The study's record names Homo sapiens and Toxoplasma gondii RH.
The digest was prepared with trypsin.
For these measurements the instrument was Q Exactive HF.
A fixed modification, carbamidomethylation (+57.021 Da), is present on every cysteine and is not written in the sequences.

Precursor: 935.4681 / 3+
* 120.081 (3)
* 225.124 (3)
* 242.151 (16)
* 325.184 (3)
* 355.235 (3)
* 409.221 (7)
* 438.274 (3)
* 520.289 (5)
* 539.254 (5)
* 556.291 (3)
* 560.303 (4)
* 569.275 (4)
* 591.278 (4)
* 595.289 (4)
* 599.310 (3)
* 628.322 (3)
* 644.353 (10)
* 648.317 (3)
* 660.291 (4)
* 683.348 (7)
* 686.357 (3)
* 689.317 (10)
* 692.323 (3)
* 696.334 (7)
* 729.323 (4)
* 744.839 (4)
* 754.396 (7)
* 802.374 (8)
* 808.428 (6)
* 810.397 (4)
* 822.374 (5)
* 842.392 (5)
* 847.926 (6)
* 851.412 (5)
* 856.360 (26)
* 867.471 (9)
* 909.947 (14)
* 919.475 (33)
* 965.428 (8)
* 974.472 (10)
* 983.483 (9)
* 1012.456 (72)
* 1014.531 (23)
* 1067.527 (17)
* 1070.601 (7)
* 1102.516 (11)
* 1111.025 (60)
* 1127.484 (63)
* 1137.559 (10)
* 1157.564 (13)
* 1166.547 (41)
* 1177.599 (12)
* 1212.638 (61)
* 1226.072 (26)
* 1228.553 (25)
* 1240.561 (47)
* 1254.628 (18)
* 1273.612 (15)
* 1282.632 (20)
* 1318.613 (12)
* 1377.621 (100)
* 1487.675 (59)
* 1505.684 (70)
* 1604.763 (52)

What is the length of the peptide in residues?
25 amino acid residues.

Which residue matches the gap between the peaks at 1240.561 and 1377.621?
The residue matching the gap of 137.060 is histidine (H), residue mass 137.059.

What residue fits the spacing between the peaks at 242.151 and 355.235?
Gap: 113.084 | Match: leucine or isoleucine (L/I) | Residue mass: 113.084

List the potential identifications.
LQLTQSSVETLVQHLDGVCTADFSR, almost certain

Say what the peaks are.
Imm-F at 120.08 | b2-NH3 at 225.12 | b2 at 242.15 | b3 at 355.24 | y3 at 409.22 | b4-H2O at 438.27 | y5 at 595.29 | y12²⁺ at 689.32 | y6 at 696.33 | y13-NH3²⁺ at 744.84 | y7 at 856.36 | y16²⁺ at 909.95 | y17²⁺ at 974.47 | y9 at 1012.46 | y19²⁺ at 1067.53 | y20-NH3²⁺ at 1102.52 | y20²⁺ at 1111.03 | y10 at 1127.48 | y21-NH3²⁺ at 1166.55 | y11 at 1240.56 | y23-NH3²⁺ at 1273.61 | y12 at 1377.62 | y13-H2O at 1487.68 | y13 at 1505.68 | y14 at 1604.76

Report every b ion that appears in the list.
b2 and b3.